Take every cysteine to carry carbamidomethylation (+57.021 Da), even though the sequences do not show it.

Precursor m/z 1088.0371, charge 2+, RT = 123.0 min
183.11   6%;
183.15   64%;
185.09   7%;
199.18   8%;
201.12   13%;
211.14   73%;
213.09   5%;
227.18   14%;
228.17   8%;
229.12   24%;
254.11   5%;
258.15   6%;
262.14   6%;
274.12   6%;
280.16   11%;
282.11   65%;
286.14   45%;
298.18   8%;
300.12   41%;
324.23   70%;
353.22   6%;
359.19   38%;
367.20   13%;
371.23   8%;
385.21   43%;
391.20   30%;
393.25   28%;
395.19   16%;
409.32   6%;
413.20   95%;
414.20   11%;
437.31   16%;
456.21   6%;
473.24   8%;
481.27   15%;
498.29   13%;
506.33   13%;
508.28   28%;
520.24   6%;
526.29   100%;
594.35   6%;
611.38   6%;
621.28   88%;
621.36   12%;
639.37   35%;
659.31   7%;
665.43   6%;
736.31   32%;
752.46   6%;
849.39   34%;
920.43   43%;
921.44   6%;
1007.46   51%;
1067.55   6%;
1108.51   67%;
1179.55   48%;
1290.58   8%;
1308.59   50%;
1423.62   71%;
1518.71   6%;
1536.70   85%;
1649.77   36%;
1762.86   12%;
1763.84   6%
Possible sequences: {"DSPILILDEATSALDTESER": "99%"}
Modified residues: none
Theoretical neutral mass: 2174.0590 Da
Mass error: +0.3 ppm
Bonds covered: 15 of 19
Order not shown by the fragments: D1-P3, S18-R20
Fragment annotation:
* 526.29 = b5
* 413.20 = b4
* 621.28 = y5
* 1536.70 = y14
* 211.14 = PI internal
* 1423.62 = y13
* 324.23 = PIL internal
* 1108.51 = y10
* 282.11 = b3-H2O
* 183.15 = PI-CO internal
* 1007.46 = y9
* 1308.59 = y12
* 1179.55 = y11
* 385.21 = a4
* 920.43 = y8
* 300.12 = b3
* 1649.77 = y15
* 639.37 = b6
* 849.39 = y7
* 736.31 = y6
* 391.20 = y3
* 508.28 = b5-H2O
* 229.12 = LD internal
* 395.19 = b4-H2O
* 437.31 = PILI internal
* 227.18 = IL internal
* 498.29 = a5
* 201.12 = LD-CO internal
* 621.36 = b6-H2O
* 1762.86 = y16
* 280.16 = SPI-H2O internal
* 1290.58 = y12-H2O
* 199.18 = IL-CO internal
* 298.18 = SPI internal
* 185.09 = SP internal
* 752.46 = b7
* 1518.71 = y14-H2O
* 1067.55 = b10
* 611.38 = a6
* 665.43 = PILILD internal
* 520.24 = y4

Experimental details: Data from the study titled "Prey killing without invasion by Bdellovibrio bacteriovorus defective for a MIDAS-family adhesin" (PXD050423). Experimental condition: organism: Escherichia coli prey with Bdellovibrio bacteriovorus predator; strain: B. bacteriovorus HD100 Δbd0875 on E. coli S17-1; material: empty bdelloplasts enriched by Percoll gradient; genotype: predator deletion of bd0875 (MIDAS adhesin). The proteins were cleaved with trypsin. Peptides were fragmented with HCD and the spectra were recorded on Q Exactive.